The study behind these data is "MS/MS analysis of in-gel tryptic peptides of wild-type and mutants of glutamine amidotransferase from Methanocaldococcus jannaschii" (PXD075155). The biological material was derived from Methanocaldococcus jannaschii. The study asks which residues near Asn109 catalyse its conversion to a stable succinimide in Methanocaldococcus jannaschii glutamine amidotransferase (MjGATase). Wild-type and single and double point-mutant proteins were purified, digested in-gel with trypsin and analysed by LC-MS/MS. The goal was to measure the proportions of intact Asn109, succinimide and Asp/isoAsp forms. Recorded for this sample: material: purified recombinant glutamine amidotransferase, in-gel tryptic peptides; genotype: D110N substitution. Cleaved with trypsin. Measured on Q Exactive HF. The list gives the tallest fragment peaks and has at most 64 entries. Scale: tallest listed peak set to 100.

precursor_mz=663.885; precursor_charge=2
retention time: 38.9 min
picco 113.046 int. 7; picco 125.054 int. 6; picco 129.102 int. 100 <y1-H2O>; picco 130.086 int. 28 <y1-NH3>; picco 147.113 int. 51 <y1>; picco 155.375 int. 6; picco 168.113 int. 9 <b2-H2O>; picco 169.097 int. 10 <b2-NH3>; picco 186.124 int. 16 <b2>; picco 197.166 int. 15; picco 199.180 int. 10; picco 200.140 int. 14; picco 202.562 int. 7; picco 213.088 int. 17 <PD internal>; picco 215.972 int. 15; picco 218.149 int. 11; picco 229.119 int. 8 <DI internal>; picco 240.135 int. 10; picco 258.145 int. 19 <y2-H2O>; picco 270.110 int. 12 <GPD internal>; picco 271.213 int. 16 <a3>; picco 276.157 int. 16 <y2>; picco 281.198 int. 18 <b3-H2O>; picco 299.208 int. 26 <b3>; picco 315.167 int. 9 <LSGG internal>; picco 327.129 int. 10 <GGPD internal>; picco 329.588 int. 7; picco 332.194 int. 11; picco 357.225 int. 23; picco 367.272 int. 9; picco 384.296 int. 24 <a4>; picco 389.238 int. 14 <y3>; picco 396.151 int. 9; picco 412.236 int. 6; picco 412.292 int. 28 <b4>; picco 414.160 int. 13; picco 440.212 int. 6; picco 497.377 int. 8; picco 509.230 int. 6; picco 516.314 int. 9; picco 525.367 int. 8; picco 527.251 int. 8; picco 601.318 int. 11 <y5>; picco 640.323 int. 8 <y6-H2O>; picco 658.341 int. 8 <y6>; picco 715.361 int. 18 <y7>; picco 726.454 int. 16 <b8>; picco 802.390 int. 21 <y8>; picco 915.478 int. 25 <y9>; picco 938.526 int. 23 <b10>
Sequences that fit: {"KGIILSGGPDIEK": "secure, 99%"}
Formula: C59H103N15O19
Calculated mass: 1325.7555 Da
Intensity explained: 72%
Backbone bonds with an ion: 10 of 12
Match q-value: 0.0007
Organism: Methanocaldococcus jannaschii
Termini: one end was not made by the enzyme
Order taken from the database: K1-G2, P9-D10